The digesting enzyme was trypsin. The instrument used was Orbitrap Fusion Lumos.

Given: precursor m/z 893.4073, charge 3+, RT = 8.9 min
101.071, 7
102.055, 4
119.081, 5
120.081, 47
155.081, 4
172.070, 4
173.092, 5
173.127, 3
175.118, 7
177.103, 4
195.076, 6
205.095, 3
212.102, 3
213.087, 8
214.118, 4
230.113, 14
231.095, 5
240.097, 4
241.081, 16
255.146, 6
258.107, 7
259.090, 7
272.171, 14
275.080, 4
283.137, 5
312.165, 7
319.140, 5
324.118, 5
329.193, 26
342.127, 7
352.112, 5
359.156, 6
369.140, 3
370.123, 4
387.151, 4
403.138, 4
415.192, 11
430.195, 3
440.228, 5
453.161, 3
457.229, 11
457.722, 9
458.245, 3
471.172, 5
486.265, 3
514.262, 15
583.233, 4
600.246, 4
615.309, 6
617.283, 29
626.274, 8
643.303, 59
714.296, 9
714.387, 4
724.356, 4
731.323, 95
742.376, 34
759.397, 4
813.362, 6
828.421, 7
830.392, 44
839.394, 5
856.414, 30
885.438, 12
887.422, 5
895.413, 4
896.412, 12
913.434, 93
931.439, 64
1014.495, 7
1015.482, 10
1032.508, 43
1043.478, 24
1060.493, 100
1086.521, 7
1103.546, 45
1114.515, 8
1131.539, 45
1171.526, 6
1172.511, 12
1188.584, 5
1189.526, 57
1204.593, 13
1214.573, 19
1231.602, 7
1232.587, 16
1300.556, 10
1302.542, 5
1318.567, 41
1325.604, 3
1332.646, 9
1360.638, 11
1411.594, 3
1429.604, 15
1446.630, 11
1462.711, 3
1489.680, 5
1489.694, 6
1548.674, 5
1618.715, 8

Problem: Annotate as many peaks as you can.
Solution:
m/z 175.118: y1
m/z 272.171: y2
m/z 329.193: y3
m/z 617.283: y5
m/z 731.323: y6
m/z 830.392: y7
m/z 931.439: y8
m/z 1189.526: y10
m/z 1318.567: y11
m/z 1446.630: y12
m/z 415.192: b3
m/z 514.262: b4
m/z 643.303: b5
m/z 742.376: b6
m/z 856.414: b7
m/z 913.434: b8
m/z 1060.493: b9
m/z 1131.539: b10
m/z 1232.587: b11
m/z 1360.638: b12
m/z 1489.694: b13
m/z 1618.715: b14
m/z 255.146: y2-NH3
m/z 312.165: y3-NH3
m/z 440.228: y4-NH3
m/z 714.296: y6-NH3
m/z 813.362: y7-NH3
m/z 1300.556: y11-H2O
m/z 1429.604: y12-NH3
m/z 626.274: b5-NH3
m/z 724.356: b6-H2O
m/z 839.394: b7-NH3
m/z 896.412: b8-NH3
m/z 1043.478: b9-NH3
m/z 1114.515: b10-NH3
m/z 1214.573: b11-H2O
m/z 486.265: a4
m/z 615.309: a5
m/z 828.421: a7
m/z 885.438: a8
m/z 1032.508: a9
m/z 1103.546: a10
m/z 1204.593: a11
m/z 1332.646: a12
m/z 155.081: int. GP
m/z 172.070: int. NG
m/z 173.092: int. AT
m/z 177.103: int. GF-CO
m/z 205.095: int. GF
m/z 212.102: int. TQ-H2O
m/z 213.087: int. ET-H2O
m/z 214.118: int. VN
m/z 230.113: int. TQ
m/z 231.095: int. ET
m/z 240.097: int. QE-H2O
m/z 241.081: int. EE-H2O
m/z 258.107: int. QE
m/z 259.090: int. EE
m/z 275.080: int. NC[Carbamidomethyl]
m/z 283.137: int. QGP
m/z 319.140: int. NGF
m/z 359.156: int. TQE
m/z 369.140: int. QEE-H2O
m/z 387.151: int. QEE
m/z 403.138: int. NC[Carbamidomethyl]Q
m/z 430.195: int. ATQE
m/z 457.229: int. EVEV
m/z 101.071: immonium Q
m/z 102.055: immonium E
m/z 120.081: immonium F

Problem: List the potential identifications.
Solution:
- REEVEVNGFATQEEETVNC[Carbamidomethyl]QGPR, probability 99%

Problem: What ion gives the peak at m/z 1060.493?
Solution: Ion b9 is the peak at m/z 1060.493: the first 9 residues (REEVEVNGF), charge 1+.

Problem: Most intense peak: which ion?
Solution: The ion observed at m/z 1060.493 is b9. It represents the first 9 residues (REEVEVNGF), charge 1+.

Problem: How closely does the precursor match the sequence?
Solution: The theoretical m/z is 893.4086, which gives an error of -1.4 ppm.